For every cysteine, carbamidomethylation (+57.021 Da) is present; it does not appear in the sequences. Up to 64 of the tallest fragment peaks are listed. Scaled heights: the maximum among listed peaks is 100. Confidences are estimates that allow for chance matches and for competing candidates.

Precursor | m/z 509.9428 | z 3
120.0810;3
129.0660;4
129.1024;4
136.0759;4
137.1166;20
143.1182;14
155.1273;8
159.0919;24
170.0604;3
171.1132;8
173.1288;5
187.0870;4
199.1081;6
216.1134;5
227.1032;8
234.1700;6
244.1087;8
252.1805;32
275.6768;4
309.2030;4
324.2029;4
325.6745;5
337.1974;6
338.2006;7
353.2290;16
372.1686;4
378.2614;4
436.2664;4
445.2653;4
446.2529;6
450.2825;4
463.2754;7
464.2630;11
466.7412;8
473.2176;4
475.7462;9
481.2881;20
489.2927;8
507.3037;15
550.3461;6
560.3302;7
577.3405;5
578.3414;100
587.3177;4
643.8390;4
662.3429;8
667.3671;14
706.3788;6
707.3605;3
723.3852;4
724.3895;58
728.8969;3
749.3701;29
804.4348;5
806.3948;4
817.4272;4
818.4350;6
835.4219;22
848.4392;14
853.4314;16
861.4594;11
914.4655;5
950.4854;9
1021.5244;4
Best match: AGLK(+8.01)EAPEGWQTPK(+8.01) (prob. 99%)
Modified residues: a heavy SILAC label on K4 and a heavy SILAC label on K14 | Error: +0.1 ppm | Backbone bonds with an ion: 13 of 13 | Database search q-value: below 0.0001 | Protein: Small ribosomal subunit protein mS38 (AURKAIP1, Q9NWT8) | Protein's organism: Homo sapiens | Stretches of unproven order: none
Peak identities: 155.1273 is y1 | 252.1805 is y2 | 353.2290 is y3 | 481.2881 is y4 | 667.3671 is y5 | 724.3895 is y6 | 853.4314 is y7 | 950.4854 is y8 | 475.7462 is y8++ | 1021.5244 is y9 | 643.8390 is y11++ | 728.8969 is y13++ | 129.0660 is b2 | 378.2614 is b4 | 507.3037 is b5 | 578.3414 is b6 | 338.2006 is b7++ | 804.4348 is b8 | 861.4594 is b9 | 137.1166 is y1-H2O | 234.1700 is y2-H2O | 463.2754 is y4-H2O | 464.2630 is y4-NH3 | 325.6745 is y5-NH3++ | 706.3788 is y6-H2O | 707.3605 is y6-NH3 | 835.4219 is y7-H2O | 466.7412 is y8-H2O++ | 489.2927 is b5-H2O | 560.3302 is b6-H2O | 550.3461 is a6 | 143.1182 is int. GL-CO | 171.1132 is int. GL | 199.1081 is int. TP | 216.1134 is int. GW-CO | 227.1032 is int. PE | 244.1087 is int. GW | 337.1974 is int. K(+8.01)EA | 372.1686 is int. GWQ | 436.2664 is int. GLK(+8.01)E | 450.2825 is int. LK(+8.01)EA | 473.2176 is int. GWQT | 159.0919 is Imm-W

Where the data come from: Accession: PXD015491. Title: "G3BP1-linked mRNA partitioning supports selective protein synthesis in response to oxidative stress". Organism of origin: Homo sapiens. Conditions of this sample: strain: PC-3; material: cells; extract: streptavidin pull-down of APEX-biotinylated proteins; silac mix: light empty-vector APEX control and heavy APEX-G3BP1. The peptides come from proteins digested with trypsin. Fragmentation by HCD; spectra measured on Orbitrap Fusion Lumos.